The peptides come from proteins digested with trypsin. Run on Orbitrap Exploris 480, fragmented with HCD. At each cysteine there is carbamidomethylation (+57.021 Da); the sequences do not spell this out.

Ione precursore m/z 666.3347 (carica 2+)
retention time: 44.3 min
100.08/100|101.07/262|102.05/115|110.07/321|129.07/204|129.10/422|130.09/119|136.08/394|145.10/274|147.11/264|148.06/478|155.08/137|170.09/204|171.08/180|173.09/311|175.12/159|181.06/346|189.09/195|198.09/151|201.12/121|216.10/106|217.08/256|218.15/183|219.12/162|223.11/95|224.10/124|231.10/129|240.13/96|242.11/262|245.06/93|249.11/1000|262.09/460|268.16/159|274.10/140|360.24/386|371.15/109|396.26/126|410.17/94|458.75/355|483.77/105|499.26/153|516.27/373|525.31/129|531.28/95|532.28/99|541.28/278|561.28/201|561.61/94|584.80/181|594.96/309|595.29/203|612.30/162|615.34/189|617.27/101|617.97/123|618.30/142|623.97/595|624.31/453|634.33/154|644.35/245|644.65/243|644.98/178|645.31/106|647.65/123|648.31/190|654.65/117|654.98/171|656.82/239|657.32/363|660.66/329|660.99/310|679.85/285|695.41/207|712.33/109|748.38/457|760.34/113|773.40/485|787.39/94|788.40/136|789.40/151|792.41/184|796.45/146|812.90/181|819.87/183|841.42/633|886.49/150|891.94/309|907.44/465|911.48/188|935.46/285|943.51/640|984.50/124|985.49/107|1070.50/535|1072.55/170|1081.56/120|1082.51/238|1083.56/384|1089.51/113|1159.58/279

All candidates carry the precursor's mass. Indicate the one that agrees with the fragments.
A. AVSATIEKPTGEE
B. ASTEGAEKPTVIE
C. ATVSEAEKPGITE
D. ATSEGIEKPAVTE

D: ATSEGIEKPAVTE. In terms of matched b and y ions, the counts are 1 for A, 4 for B, 8 for C and 12 for D.

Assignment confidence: very likely
Peak annotations: 249.11 (y2), 943.51 (y9), 773.40 (y7), 148.06 (y1), 1083.56 (b11), 516.27 (y5), 657.32 (precursor-H2O²⁺), 173.09 (b2), 1159.58 (y11), 145.10 (a2), 242.11 (b3-H2O), 644.35 (y6), 1072.55 (y10), 268.16 (internal PAV), 886.49 (y8), 274.10 (internal SEG), 155.08 (b2-H2O), 231.10 (y2-H2O), 396.26 (internal KPAV), 984.50 (b10), 102.05 (E immonium), 371.15 (b4-H2O)